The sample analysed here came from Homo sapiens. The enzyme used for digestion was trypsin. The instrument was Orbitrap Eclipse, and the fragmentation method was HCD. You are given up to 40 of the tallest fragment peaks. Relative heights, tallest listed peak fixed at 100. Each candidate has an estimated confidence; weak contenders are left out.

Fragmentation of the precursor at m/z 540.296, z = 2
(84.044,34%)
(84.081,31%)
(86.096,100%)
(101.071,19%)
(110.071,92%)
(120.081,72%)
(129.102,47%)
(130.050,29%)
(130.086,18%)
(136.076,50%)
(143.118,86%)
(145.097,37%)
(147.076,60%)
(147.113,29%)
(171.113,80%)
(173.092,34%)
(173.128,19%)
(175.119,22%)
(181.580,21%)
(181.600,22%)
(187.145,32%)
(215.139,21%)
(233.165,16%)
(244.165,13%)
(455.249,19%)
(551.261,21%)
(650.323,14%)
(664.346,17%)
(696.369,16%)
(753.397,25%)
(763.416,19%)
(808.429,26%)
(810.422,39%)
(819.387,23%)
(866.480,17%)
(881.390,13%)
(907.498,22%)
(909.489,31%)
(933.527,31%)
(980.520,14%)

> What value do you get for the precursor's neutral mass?
1078.577 Da, which is the difference m/z − 1.00728 multiplied by 2.

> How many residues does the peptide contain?
10 residues in total.

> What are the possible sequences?
VAVNDAHLLQ 99%

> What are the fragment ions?
| m/z | ion |
|---|---|
| 84.044 | Imm-Q-NH3 |
| 86.096 | Imm-L/I |
| 101.071 | Imm-Q |
| 110.071 | Imm-H |
| 130.050 | y1-NH3 |
| 143.118 | a2 |
| 147.076 | y1 |
| 171.113 | b2 |
| 455.249 | y8^2 |
| 696.369 | y6 |
| 810.422 | y7 |
| 909.489 | y8 |
| 933.527 | b9 |
| 980.520 | y9 |